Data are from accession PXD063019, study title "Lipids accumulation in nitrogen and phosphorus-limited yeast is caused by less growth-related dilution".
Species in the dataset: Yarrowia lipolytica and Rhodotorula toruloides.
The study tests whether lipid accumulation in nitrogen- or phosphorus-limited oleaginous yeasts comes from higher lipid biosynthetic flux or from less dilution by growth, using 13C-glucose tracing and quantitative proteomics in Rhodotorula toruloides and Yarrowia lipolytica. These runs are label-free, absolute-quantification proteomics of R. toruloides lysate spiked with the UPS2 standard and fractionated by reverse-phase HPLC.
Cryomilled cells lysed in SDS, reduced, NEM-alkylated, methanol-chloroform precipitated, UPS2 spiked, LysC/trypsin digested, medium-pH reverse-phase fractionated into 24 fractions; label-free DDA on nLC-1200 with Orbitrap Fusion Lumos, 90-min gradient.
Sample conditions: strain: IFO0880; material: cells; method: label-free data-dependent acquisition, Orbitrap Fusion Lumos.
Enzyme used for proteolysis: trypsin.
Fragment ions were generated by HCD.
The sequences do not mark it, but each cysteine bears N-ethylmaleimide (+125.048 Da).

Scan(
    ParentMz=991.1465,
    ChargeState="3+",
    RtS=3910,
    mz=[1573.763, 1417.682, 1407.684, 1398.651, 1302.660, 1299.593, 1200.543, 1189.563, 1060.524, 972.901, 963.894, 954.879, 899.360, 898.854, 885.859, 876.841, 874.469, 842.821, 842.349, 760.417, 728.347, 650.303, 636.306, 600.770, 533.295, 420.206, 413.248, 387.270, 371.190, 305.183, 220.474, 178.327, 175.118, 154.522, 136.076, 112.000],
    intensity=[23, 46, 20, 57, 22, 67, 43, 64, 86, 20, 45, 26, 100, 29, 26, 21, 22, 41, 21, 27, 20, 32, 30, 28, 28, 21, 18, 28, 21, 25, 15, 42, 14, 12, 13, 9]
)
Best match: LYAAHQQTDDGVVGVDIEGENGGILDASK
Conf.: strong, 90%
Modifications: none | Theoretical neutral mass: 2970.4207 Da | Intensity explained: 56% | Bonds covered: 13 of 28 | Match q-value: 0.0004 | Neutral mass: 2970.418 Da | Stretches of unproven order: L1-G11, G19-E20, G22-I24, A27-K29
Labelled peaks:
1060.524  y11
1299.593  b12
1189.563  y12
1398.651  b13
1417.682  y14
1200.543  b11
650.303  b12++
600.770  b11++
533.295  y5
760.417  y8
305.183  y3
1573.763  y16
874.469  y9
1302.660  y13
371.190  internal DGVV
420.206  y4
728.347  b14++
136.076  imm(Y)